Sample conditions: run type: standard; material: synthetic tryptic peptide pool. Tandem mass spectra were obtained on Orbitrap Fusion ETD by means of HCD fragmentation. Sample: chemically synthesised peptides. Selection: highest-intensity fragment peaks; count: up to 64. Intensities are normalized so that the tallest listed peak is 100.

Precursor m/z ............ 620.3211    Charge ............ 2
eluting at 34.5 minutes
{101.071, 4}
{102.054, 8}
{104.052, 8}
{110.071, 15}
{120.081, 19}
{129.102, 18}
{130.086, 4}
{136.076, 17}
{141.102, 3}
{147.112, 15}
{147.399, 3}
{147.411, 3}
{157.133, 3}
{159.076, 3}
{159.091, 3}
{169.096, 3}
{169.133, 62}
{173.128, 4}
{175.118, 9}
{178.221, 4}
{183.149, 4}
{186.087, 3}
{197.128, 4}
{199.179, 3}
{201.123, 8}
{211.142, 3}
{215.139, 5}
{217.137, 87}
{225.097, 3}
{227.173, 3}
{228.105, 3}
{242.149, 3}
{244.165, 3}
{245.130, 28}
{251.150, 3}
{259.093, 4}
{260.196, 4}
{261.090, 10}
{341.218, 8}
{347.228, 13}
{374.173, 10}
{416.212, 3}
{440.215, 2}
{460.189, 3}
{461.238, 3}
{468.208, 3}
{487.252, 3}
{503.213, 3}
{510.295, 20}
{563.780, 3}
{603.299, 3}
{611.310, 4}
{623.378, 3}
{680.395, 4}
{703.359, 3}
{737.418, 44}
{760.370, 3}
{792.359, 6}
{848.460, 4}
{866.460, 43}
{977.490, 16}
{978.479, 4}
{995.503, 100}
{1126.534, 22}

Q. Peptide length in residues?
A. 11 residues long.

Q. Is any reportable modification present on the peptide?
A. No reportable modification.

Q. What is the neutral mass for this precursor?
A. From (m/z − 1.00728) × 2 we get 1238.628 Da.

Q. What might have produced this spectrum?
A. LMEEGGIYSLK [very strong, 99%]

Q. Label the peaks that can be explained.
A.
102.054	imm(E)
104.052	imm(M)
129.102	y1-H2O
130.086	y1-NH3
136.076	imm(Y)
147.112	y1
173.128	internal SL-CO
201.123	internal SL
217.137	a2
245.130	b2
259.093	internal EE
260.196	y2
261.090	internal ME
347.228	y3
374.173	b3
503.213	b4
510.295	y4
563.780	y10(2+)
611.310	precursor-H2O(2+)
623.378	y5
680.395	y6
737.418	y7
866.460	y8
977.490	y9-H2O
978.479	y9-NH3
995.503	y9
1126.534	y10

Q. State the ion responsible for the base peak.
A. Identity of m/z 995.503: y9 - the last 9 residues (EEGGIYSLK), charge 1+.

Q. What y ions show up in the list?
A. y1, y2, y3, y4, y5, y6, y7, y8, y9 and y10.

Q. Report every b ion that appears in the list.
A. b2, b3 and b4.

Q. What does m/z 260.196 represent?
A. The annotation at m/z 260.196 is y2, which stands for the last 2 residues (LK), charge 1+.